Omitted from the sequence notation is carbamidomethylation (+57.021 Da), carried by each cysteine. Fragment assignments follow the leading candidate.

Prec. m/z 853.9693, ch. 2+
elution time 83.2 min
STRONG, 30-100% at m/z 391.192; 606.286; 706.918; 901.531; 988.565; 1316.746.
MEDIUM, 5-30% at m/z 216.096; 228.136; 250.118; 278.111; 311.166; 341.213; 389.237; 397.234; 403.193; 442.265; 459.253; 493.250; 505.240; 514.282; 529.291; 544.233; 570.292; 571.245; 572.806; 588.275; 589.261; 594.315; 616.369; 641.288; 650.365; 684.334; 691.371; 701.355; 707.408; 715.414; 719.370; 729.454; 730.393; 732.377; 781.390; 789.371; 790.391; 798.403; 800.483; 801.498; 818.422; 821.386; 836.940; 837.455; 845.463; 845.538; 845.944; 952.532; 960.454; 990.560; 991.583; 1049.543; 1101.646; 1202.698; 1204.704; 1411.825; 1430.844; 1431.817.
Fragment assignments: y3 +LEK (389.237), y5 +NI (616.369), y6 +L (729.454), y7 +A (800.483), y8 +T (901.531), y9 +S (988.565), y10 +L (1101.646), y11 +T (1202.698), y12 +N (1316.746), y13 2+ +L (715.414), b2 +NY (278.111), b3 +L (391.192), b4 +N (505.240), b5 +T (606.286), b6 +L (719.370), y8-H2O 2+ (442.265), y12-NH3 2+ (650.365), y13-H2O (1411.825), b5-H2O (588.275), b5-NH3 (589.261), b6-H2O (701.355), b7-NH3 (789.371), a2 (250.118), a6 (691.371), prec-NH3 2+ (845.463), internal NT (216.096), internal LN (228.136)
Rank 1: NYLNTLSTALNILEK (prob. 99%)
Chemical formula: C76H127N19O25 | Explained intensity: 65% | Cleavages seen: 10 of 14 | Species: Homo sapiens | Order taken from the database: N1-Y2, N11-I12, L13-K15

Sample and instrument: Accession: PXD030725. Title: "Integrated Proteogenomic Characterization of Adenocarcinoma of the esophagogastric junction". Organism of origin: Homo sapiens. The digest was prepared with trypsin. Mass spectrometer: autoflex.